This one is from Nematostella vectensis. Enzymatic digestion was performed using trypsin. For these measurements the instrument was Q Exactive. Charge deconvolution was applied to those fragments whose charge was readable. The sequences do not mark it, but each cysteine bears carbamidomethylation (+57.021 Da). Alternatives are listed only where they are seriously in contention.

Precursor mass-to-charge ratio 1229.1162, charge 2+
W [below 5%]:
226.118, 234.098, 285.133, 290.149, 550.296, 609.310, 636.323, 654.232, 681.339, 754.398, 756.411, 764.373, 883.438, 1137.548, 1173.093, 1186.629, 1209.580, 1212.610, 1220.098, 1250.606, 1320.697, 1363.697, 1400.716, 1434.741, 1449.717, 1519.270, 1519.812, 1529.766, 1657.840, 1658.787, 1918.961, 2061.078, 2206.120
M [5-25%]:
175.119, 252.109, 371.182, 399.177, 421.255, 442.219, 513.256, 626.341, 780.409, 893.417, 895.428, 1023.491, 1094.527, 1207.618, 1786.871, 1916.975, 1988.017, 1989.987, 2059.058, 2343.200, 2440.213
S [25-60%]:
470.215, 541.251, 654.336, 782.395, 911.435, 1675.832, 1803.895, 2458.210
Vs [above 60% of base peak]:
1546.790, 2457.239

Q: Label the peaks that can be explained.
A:
m/z 175.119: y1
m/z 421.255: y3
m/z 550.296: y4
m/z 681.339: y5
m/z 780.409: y6
m/z 895.428: y7
m/z 1023.491: y8
m/z 1094.527: y9
m/z 1207.618: y10
m/z 1320.697: y11
m/z 1546.790: y13
m/z 1675.832: y14
m/z 1803.895: y15
m/z 1916.975: y16
m/z 1988.017: y17
m/z 2059.058: y18
m/z 2206.120: y19
m/z 252.109: b3
m/z 399.177: b4
m/z 470.215: b5
m/z 541.251: b6
m/z 654.336: b7
m/z 782.395: b8
m/z 911.435: b9
m/z 1250.606: b12
m/z 1363.697: b13
m/z 1434.741: b14
m/z 1529.766: y13-NH3
m/z 1786.871: y15-NH3
m/z 234.098: b3-H2O
m/z 636.323: b7-H2O
m/z 893.417: b9-H2O
m/z 371.182: a4
m/z 442.219: a5
m/z 513.256: a6
m/z 626.341: a7
m/z 754.398: a8
m/z 883.438: a9
m/z 1220.098: precursor-H2O++
m/z 285.133: int HF
m/z 290.149: int FAA

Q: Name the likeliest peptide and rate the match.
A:
1. GGHFAALQEPELLAQDVMEFVR, 0.99